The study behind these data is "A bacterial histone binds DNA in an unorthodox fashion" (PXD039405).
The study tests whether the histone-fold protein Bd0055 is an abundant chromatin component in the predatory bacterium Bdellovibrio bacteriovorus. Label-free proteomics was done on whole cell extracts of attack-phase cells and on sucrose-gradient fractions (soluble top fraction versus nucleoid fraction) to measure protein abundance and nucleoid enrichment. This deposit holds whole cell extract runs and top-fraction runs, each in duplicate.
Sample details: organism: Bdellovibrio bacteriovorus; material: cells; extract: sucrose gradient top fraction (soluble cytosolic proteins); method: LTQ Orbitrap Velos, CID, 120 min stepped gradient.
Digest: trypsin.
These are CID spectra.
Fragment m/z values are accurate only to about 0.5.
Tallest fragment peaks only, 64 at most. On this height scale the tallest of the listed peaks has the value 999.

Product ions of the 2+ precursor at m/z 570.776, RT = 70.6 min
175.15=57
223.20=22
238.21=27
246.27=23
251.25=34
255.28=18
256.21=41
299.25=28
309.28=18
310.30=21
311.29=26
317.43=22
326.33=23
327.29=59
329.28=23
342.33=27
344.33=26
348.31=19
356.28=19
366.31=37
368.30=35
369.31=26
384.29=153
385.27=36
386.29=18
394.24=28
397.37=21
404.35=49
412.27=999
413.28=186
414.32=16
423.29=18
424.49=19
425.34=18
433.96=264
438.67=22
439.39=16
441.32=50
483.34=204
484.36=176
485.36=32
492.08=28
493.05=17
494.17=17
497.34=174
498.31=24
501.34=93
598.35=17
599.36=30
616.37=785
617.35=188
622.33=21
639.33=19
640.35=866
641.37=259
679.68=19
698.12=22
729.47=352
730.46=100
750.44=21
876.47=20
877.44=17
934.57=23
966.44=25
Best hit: (-17.03)-QYHIDPSAAR
Confidence: very high, 99%
Runners-up: n/a
Formula: C50H73N15O16
Calculated monoisotopic mass: 1139.5360 Da
Explained intensity: 81%
Bond coverage: 7 of 9
Precursor neutral mass: 1139.537 Da
What each peak is: 412.27 [b3]; 640.35 [b5]; 616.37 [y6]; 729.47 [y7]; 433.96 [y8 2+]; 641.37 [b5 iso1]; 483.34 [y5-H2O]; 617.35 [y6 iso1]; 413.28 [b3 iso1]; 497.34 [a4]; 384.29 [a3]; 730.46 [y7 iso1]; 501.34 [y5]; 175.15 [y1]; 404.35 [y4]; 251.25 [y5 2+]; 599.36 [y6-NH3]; 299.25 [y3-H2O]; 394.24 [b3-H2O]; 966.44 [b9]; 246.27 [y2]; 622.33 [b5-H2O]